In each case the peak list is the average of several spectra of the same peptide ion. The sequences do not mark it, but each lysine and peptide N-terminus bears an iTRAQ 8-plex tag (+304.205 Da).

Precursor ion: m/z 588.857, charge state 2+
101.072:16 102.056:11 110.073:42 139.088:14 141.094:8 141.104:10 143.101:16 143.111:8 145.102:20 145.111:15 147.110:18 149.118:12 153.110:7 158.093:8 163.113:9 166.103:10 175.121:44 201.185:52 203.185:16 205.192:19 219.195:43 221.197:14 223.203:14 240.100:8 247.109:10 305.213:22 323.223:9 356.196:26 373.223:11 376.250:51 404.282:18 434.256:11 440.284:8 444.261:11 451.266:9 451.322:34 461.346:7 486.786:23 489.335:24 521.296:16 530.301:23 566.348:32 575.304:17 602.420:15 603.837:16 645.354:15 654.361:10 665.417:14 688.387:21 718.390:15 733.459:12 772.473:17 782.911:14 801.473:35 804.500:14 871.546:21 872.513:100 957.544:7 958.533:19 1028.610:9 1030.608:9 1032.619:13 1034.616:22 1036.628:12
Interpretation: ALIMAPTR
ID confidence: near certain, 99%
Alternatives: n/a
Modified residues: only the fixed ones
Molecular formula: C45[13C]7H93N14[15N]O13S
Backbone bonds with an ion: 6 of 7
Protein match: ATP-dependent RNA helicase RhlB (rhlB, P0A8J8)
Location: 87-94
Peak assignments: 158.093 y1-NH3, 175.121 y1, 305.213 tag ion, 356.196 y3-NH3, 373.223 y3, 376.250 b1, 444.261 y4, 461.346 a2, 489.335 b2, 575.304 y5, 602.420 b3, 688.387 y6, 733.459 b4, 801.473 y7, 804.500 b5

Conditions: The sample was prepared from Escherichia coli. Note that fragmentation was by HCD.